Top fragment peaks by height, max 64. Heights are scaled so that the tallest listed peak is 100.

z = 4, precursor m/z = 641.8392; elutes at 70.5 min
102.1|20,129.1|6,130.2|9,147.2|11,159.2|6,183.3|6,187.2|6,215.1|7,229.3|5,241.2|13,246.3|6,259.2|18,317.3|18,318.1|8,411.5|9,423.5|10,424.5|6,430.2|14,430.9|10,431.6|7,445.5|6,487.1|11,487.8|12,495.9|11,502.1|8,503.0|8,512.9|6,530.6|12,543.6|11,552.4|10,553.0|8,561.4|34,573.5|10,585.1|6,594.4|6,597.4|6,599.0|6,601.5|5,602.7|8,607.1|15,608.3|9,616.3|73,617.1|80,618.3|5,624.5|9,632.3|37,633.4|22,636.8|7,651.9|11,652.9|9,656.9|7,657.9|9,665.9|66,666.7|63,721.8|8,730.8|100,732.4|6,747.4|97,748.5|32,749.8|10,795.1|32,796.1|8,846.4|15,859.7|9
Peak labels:
y(1) +K	147.2
y(2) +V	246.3
y(3) +A	317.3
y(4) +L	430.2
y(5) +M	561.4
y(6) +A	632.3
y(7) +D	747.4
y(8) +V	846.4
y(11)^2+ +EEE	617.1
b(8)^2+	495.9
b(9)^2+ +L	552.4
b(10)^2+ +Q	616.3
b(11)^2+ +V	665.9
b(13)^2+ +EE	795.1
b(13)^3+	530.6
b(14)^2+ +E	859.7
b(14)^3+	573.5
b(19)^3+	749.8
b(11)-H2O^2+	656.9
y(13)^2+ or b(12)^2+	730.8
y(7) isotope	748.5
Candidate peptides:
- RPIAQWHTLQVEEEVDAMLAVK selected as M+1 - fairly high
Calculated monoisotopic mass: 2562.3264 Da; Backbone bonds with an ion: 13 of 21; Protein: Synaptotagmin-1 (Syt1, P46096); Order not fixed by the main ion series: R1-T8

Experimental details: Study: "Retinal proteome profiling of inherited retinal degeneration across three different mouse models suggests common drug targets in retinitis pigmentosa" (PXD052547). Taxonomy: Mus musculus. Experimental condition: material: retina; genotype: RhoP23H/WT heterozygous; health: retinitis pigmentosa model (autosomal dominant). Enzymatic digestion was performed using trypsin. Recorded with HCD fragmentation (instrument: Orbitrap Fusion Lumos). Expect fragment mass errors of up to 0.5 m/z.